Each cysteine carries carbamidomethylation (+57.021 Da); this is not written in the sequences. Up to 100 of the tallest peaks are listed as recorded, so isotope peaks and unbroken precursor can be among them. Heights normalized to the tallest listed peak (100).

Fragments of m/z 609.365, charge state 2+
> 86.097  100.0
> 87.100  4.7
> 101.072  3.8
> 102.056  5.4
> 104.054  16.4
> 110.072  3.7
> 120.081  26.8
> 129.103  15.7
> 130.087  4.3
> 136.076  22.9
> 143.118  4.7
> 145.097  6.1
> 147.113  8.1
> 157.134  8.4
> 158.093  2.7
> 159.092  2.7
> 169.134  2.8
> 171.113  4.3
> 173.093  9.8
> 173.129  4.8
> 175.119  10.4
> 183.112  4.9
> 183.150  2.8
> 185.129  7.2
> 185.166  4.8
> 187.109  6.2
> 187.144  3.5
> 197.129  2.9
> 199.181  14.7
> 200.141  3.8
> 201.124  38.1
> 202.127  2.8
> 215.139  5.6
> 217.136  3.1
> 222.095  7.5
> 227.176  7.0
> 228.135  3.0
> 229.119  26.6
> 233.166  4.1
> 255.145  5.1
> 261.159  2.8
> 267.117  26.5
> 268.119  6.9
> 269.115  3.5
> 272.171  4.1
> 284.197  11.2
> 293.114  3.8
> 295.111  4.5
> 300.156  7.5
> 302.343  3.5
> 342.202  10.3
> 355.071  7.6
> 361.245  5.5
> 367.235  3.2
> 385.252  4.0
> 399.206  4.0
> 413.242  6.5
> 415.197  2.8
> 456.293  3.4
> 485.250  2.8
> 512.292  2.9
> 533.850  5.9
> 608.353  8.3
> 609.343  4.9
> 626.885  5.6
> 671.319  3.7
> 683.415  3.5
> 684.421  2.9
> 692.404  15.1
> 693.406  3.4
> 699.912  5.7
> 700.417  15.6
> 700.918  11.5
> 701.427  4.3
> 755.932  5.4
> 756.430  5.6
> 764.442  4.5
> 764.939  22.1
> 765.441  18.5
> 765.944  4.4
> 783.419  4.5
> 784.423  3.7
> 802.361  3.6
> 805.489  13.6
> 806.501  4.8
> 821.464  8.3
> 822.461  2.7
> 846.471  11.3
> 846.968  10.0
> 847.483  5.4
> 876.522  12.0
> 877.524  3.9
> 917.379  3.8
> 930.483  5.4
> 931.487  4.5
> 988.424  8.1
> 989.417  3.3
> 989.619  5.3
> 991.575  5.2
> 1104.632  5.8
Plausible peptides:
1) IDLAISMITLK | 0.99
Formula: C55H100N12O16S; Monoisotopic mass: 1216.7101 Da; Bond coverage: 7 of 10; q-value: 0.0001
Annotation: 86.097 [imm(L/I)]; 87.100 [imm(L/I) M+1]; 104.054 [imm(M)]; 129.103 [y1-H2O]; 130.087 [y1-NH3]; 147.113 [y1]; 201.124 [a2]; 202.127 [a2 M+1]; 229.119 [b2]; 300.156 [internal DLA]; 342.202 [b3]; 361.245 [y3]; 413.242 [b4]; 692.404 [y6]; 693.406 [y6 M+1]; 805.489 [y7]; 876.522 [y8]; 877.524 [y8 M+1]; 989.619 [y9]; 1104.632 [y10]

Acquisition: Proteins were digested with trypsin.